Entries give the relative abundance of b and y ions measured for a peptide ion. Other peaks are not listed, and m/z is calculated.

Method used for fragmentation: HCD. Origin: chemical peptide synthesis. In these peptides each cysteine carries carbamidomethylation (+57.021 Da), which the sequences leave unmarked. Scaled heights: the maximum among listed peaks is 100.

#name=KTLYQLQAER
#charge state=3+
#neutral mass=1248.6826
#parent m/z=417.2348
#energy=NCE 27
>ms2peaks
#1 mz 175.119 intens 23 = y1
#2 mz 230.150 intens 4 = b2
#3 mz 252.132 intens 3 = y4(2+)
#4 mz 304.162 intens 11 = y2
#5 mz 308.674 intens 5 = y5(2+)
#6 mz 317.682 intens 10 = b5(2+)
#7 mz 343.234 intens 16 = b3
#8 mz 375.199 intens 95 = y3
#9 mz 503.257 intens 100 = y4
#10 mz 506.297 intens 41 = b4
#11 mz 616.341 intens 50 = y5
#12 mz 634.356 intens 43 = b5
#13 mz 744.400 intens 2 = y6
#14 mz 747.440 intens 13 = b6
END

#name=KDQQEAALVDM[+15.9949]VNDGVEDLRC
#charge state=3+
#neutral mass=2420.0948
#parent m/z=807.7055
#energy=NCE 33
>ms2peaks
#1 mz 179.048 intens 100 = y1
#2 mz 244.129 intens 6 = b2
#3 mz 335.150 intens 11 = y2
#4 mz 372.188 intens 5 = b3
#5 mz 386.185 intens 5 = b7(2+)
#6 mz 448.234 intens 43 = y3
#7 mz 492.261 intens 5 = b9(2+)
#8 mz 549.775 intens 3 = b10(2+)
#9 mz 563.261 intens 17 = y4
#10 mz 629.289 intens 7 = b5
#11 mz 692.303 intens 27 = y5
#12 mz 700.326 intens 10 = b6
#13 mz 771.363 intens 33 = b7
#14 mz 791.372 intens 10 = y6
#15 mz 848.393 intens 29 = y7
#16 mz 884.447 intens 25 = b8
#17 mz 963.420 intens 15 = y8
#18 mz 983.516 intens 9 = b9
#19 mz 1077.463 intens 24 = y9
#20 mz 1245.578 intens 3 = b11
END

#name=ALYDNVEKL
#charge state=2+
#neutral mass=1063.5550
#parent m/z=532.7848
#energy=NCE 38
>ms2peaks
#1 mz 132.102 intens 11 = y1
#2 mz 185.128 intens 59 = b2
#3 mz 260.197 intens 100 = y2
#4 mz 389.239 intens 47 = y3
#5 mz 463.219 intens 3 = b4
#6 mz 488.308 intens 16 = y4
#7 mz 602.351 intens 35 = y5
#8 mz 676.330 intens 2 = b6
#9 mz 717.378 intens 44 = y6
#10 mz 880.441 intens 63 = y7
#11 mz 993.525 intens 3 = y8
END

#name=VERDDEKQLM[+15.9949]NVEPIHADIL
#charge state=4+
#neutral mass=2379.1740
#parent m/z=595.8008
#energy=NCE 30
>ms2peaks
#1 mz 132.102 intens 39 = y1
#2 mz 229.118 intens 6 = b2
#3 mz 245.186 intens 2 = y2
#4 mz 385.219 intens 2 = b3
#5 mz 389.727 intens 4 = y7(2+)
#6 mz 420.868 intens 11 = b10(3+)
#7 mz 458.882 intens 7 = b11(3+)
#8 mz 500.246 intens 1 = b4
#9 mz 500.738 intens 3 = b8(2+)
#10 mz 557.280 intens 11 = b9(2+)
#11 mz 568.309 intens 11 = y5
#12 mz 615.273 intens 10 = b5
#13 mz 630.798 intens 20 = b10(2+)
#14 mz 650.651 intens 9 = b16(3+)
#15 mz 674.330 intens 4 = b17(3+)
#16 mz 687.820 intens 42 = b11(2+)
#17 mz 712.672 intens 100 = b18(3+)
#18 mz 737.354 intens 8 = b12(2+)
#19 mz 744.316 intens 7 = b6
#20 mz 750.367 intens 7 = b19(3+)
#21 mz 778.446 intens 33 = y7
#22 mz 801.875 intens 4 = b13(2+)
#23 mz 872.411 intens 4 = b7
#24 mz 906.943 intens 8 = b15(2+)
#25 mz 1000.469 intens 2 = b8
END